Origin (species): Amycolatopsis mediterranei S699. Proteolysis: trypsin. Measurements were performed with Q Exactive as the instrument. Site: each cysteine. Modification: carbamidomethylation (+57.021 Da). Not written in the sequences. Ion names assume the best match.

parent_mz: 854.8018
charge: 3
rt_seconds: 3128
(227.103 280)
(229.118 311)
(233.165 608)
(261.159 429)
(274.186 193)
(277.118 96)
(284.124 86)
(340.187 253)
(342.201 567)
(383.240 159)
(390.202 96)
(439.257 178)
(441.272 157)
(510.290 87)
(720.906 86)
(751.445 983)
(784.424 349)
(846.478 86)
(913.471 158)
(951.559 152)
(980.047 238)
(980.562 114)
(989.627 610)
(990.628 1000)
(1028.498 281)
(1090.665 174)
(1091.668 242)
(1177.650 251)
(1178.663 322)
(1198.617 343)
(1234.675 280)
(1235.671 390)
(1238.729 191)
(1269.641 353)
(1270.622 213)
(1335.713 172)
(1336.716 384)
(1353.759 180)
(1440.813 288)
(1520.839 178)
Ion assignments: 383.24 y3 +HVK; 751.45 y7; 951.56 y9 +SL; 1177.65 y11 +PE; 1234.68 y12 +G; 1335.71 y13 +T; 261.16 b2 +IF; 390.20 b3 +E; 233.17 a2; 284.12 int GPE; 340.19 int PEL; 342.20 int ELV; 439.26 int PELV; 510.29 int PELVA; 1178.66 y11 M+1; 1235.67 y12 M+1
Candidate: IFESQPELVALTGPESLPASLHVK [probable]
PTMs: none | Molecular formula: C117H188N28O36 | Theoretical neutral mass: 2561.3741 Da | Error: +3.7 ppm | Neutral mass: 2561.384 Da | Stretches of unproven order: I1-F2, S4-L11, P14-E15, S16-L17, P18-L21, H22-K24